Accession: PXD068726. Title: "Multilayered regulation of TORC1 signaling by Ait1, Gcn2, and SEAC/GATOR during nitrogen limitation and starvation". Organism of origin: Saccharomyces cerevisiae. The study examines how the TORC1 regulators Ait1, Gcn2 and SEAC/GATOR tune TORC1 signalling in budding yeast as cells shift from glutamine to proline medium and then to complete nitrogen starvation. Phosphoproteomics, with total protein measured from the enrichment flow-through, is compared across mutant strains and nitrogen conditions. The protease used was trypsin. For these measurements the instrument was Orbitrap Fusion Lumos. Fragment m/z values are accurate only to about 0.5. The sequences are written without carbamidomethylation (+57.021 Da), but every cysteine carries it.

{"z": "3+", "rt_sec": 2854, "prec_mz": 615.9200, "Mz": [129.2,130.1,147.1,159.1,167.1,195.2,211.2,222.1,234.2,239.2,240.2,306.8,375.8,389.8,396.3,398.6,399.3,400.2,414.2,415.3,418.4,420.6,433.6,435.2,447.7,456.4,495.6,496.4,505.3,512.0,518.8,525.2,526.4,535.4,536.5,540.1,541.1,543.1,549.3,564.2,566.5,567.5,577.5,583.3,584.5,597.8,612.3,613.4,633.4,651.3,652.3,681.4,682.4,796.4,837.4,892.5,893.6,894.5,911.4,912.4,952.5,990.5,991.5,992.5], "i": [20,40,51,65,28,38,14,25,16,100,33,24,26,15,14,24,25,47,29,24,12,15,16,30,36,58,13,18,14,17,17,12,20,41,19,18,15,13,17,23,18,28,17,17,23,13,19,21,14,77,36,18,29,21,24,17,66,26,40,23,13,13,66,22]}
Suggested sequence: RKDPDS(ph)DDWSESNSK
ID confidence: 99%
Not ruled out: nothing close
Elemental formula: C71H109N22O34P; Mass error: +9.1 ppm; Share of listed intensity explained: 43%; Cleavages seen: 9 of 14; Species: Saccharomyces cerevisiae; Measured neutral mass: 1844.738 Da; Residues the ladder does not order: R1-D3, P4-D5, S6-D7, S12-N13
Fragment assignments:
- 129.2: a1 or y1-18
- 130.1: y1-17
- 147.1: y1
- 159.1: immonium W
- 234.2: y2
- 306.8: b5(2+)
- 400.2: b3
- 435.2: y4
- 447.7: b7(2+)
- 456.4: b8-98(2+)
- 496.4: b8-18(2+)
- 505.3: b8(2+)
- 549.3: b9-98(2+)
- 564.2: y5
- 583.3: parent-98(3+)
- 612.3: b5
- 651.3: y6
- 652.3: y6 13C
- 681.4: b6-98
- 796.4: b7-98 or y14-98(2+)
- 837.4: y7
- 911.4: b8-98
- 912.4: b8-98 13C
- 952.5: y8